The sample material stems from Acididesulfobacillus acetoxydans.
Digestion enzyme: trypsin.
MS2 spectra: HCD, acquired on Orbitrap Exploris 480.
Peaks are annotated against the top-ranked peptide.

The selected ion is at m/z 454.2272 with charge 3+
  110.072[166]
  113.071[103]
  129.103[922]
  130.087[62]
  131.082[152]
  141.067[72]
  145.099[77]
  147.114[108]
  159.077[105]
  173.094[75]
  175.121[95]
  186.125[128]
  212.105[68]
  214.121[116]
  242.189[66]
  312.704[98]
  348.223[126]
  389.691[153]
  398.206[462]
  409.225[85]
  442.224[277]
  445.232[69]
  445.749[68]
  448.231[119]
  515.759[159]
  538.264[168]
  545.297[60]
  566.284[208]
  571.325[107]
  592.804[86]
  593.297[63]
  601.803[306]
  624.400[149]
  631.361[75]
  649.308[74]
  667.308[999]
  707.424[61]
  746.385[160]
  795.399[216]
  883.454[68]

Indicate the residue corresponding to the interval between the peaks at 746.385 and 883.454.
The interval measures 137.069 and matches histidine (H), residue mass 137.059.

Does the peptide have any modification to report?
No, there is none to report.

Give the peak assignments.
147.114	y1 +K
631.361	y6
746.385	y7 +D
883.454	y8 +H
442.224	y8 2+
515.759	y9 2+ +F
566.284	y10 2+ +T
601.803	y11 2+ +A
159.077	b2 +GT
129.103	y1-H2O
130.087	y1-NH3
592.804	y11-H2O 2+
593.297	y11-NH3 2+
141.067	b2-H2O
212.105	b3-H2O
131.082	a2
448.231	p-H2O 3+
110.072	imm(H)

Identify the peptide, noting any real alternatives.
- GTATFHDAERGAK (99%)

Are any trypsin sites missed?
Total missed: 1 (after R10).